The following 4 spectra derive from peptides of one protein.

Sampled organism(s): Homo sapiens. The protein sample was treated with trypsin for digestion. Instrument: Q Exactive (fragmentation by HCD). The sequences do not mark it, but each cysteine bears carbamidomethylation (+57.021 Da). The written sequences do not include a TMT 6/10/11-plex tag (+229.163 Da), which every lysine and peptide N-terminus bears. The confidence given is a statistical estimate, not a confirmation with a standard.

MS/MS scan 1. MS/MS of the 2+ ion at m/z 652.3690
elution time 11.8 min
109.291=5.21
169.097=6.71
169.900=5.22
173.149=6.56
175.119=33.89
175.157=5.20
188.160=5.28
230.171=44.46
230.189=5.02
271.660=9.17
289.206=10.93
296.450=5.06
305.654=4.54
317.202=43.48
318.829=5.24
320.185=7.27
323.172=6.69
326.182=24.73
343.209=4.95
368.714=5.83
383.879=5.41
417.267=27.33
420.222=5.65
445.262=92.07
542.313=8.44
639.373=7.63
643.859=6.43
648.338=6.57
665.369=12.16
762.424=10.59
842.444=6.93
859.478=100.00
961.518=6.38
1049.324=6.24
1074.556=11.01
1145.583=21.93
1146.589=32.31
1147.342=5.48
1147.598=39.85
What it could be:
- SQPPPPQPAR, 0.99
Matched peaks: 169.097 [PA internal], 175.119 [y(1)], 230.171 [tag ion], 289.206 [a(1)], 317.202 [b(1)], 323.172 [QPP internal], 326.182 [y(3)-NH3], 343.209 [y(3)], 417.267 [a(2)], 420.222 [QPPP internal], 445.262 [b(2)], 542.313 [b(3)], 639.373 [b(4)], 643.859 [p-NH3++], 665.369 [y(6)], 762.424 [y(7)], 842.444 [y(8)-NH3], 859.478 [y(8)]

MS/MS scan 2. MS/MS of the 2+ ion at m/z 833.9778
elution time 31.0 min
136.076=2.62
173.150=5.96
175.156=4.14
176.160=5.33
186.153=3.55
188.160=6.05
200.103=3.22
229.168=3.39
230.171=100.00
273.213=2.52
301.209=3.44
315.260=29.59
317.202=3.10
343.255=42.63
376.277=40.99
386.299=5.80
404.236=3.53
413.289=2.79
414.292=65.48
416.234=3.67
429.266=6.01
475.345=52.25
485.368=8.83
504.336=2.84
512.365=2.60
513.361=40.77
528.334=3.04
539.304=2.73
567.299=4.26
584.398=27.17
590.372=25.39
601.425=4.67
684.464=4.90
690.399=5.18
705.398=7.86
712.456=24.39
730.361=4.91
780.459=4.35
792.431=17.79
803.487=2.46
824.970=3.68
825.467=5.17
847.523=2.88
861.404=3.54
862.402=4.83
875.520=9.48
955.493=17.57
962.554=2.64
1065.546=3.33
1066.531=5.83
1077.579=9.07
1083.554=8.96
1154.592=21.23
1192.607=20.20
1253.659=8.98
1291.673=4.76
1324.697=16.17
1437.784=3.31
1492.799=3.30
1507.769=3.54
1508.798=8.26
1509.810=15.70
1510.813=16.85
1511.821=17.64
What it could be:
- IAVAQYSDDVK, 0.99
Matched peaks: 136.076 [imm. Y], 200.103 [AQ internal], 230.171 [tag ion], 315.260 [a(1)], 343.255 [b(1)], 376.277 [y(1)], 386.299 [a(2)], 414.292 [b(2)], 475.345 [y(2)], 485.368 [a(3)], 513.361 [b(3)], 584.398 [b(4)], 590.372 [y(3)], 684.464 [a(5)], 705.398 [y(4)], 712.456 [b(5)], 792.431 [y(5)], 824.970 [p-H2O++], 825.467 [p-NH3++], 847.523 [a(6)], 875.520 [b(6)], 955.493 [y(6)], 962.554 [b(7)], 1065.546 [y(7)-H2O], 1066.531 [y(7)-NH3], 1077.579 [b(8)], 1083.554 [y(7)], 1154.592 [y(8)], 1192.607 [b(9)], 1253.659 [y(9)], 1291.673 [b(10)], 1324.697 [y(10)]
Probably co-isolated: SSYYMIGEQK (2+, m/z 832.44): 404.236 [b(2)], 504.336 [y(2)], 567.299 [b(3)], 690.399 [y(4)], 730.361 [b(4)], 803.487 [y(5)], 861.404 [b(5)]

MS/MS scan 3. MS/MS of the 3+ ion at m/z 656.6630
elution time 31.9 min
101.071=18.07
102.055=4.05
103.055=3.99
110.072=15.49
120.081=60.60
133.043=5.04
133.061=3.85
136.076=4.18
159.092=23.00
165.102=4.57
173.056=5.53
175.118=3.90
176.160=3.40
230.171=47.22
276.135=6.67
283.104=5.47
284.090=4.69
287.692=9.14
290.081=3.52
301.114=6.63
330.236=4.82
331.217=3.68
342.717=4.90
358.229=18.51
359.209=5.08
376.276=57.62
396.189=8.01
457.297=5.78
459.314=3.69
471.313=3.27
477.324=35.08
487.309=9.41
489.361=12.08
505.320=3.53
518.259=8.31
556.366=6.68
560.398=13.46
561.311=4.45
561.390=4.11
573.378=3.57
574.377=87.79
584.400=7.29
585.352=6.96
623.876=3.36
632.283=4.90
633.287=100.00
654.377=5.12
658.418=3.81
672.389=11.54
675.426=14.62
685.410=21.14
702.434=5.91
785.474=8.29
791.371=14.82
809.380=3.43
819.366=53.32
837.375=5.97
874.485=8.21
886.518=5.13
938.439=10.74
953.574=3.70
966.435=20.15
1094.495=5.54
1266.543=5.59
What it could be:
- QCDWFQGDQPTK, 0.99
Matched peaks: 101.071 [imm. Q], 120.081 [imm. F], 133.043 [imm. C(cam)], 159.092 [imm. W], 173.056 [GD internal], 230.171 [tag ion], 276.135 [FQ internal], 287.692 [y(3)++], 301.114 [QGD internal], 330.236 [a(1)], 342.717 [y(4)-H2O++], 358.229 [b(1)], 376.276 [y(1)], 459.314 [y(2)-H2O], 477.324 [y(2)], 518.259 [b(2)], 556.366 [y(3)-H2O], 574.377 [y(3)], 633.287 [b(3)], 685.410 [y(4)-NH3], 702.434 [y(4)], 791.371 [a(4)], 819.366 [b(4)], 874.485 [y(6)], 938.439 [a(5)], 966.435 [b(5)], 1094.495 [b(6)], 1266.543 [b(8)]

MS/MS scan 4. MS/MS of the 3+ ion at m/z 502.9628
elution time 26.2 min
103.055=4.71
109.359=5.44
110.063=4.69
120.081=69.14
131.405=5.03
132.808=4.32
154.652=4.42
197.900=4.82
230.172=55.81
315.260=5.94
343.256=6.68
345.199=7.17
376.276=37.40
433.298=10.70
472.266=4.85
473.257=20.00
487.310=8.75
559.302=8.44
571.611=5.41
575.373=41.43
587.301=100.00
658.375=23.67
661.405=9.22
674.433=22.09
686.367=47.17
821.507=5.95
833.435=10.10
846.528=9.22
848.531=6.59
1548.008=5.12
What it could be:
- DQNVFVAQK, 0.99
Matched peaks: 120.081 [imm. F], 230.172 [tag ion], 345.199 [b(1)], 376.276 [y(1)], 473.257 [b(2)], 487.310 [y(2)-NH3], 559.302 [a(3)], 575.373 [y(3)], 587.301 [b(3)], 658.375 [a(4)], 674.433 [y(4)], 686.367 [b(4)], 821.507 [y(5)], 833.435 [b(5)]

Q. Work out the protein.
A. Collagen alpha-3(VI) chain (COL6A3, P12111).